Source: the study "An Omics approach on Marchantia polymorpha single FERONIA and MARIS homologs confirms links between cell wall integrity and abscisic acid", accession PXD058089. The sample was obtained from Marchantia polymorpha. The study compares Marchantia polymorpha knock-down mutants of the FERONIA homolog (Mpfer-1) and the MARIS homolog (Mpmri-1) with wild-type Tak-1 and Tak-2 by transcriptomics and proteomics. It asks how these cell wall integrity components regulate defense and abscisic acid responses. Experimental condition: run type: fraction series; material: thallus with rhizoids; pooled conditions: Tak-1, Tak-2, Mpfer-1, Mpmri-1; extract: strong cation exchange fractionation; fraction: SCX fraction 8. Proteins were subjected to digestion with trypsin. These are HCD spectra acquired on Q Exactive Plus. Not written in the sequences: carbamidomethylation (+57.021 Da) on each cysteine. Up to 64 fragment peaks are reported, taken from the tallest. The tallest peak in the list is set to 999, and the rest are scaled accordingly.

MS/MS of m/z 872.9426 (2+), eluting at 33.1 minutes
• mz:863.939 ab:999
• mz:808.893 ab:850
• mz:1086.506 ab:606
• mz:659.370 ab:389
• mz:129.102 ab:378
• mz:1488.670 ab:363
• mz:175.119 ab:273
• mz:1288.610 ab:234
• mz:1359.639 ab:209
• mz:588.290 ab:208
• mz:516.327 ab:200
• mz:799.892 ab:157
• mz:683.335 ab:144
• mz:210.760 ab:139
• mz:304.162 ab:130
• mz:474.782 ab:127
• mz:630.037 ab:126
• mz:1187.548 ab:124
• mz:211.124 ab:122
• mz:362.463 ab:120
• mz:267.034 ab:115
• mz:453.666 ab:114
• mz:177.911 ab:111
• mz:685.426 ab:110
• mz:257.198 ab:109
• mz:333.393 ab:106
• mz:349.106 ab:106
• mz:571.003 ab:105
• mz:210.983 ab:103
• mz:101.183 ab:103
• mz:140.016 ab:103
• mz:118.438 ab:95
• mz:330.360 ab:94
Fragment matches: 175.119: y1+ | 257.198: b2+ | 304.162: y2+ | 659.370: b6+ | 799.892: y14-H2O++ | 808.893: y14++ | 863.939: parent-H2O++ | 1086.506: y9+ | 1187.548: y10+ | 1288.610: y11+ | 1359.639: y12+ | 1488.670: y13+
Proposed sequence: KKEATTPEEIAENER
Reliability: very strong
Mods: none; Calculated mass: 1743.8639 Da; Share of listed intensity explained: 61%; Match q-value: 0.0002; From protein: GYF domain-containing protein (AXG93_1231s1160, A0A176VRI1); Measured neutral mass: 1743.871 Da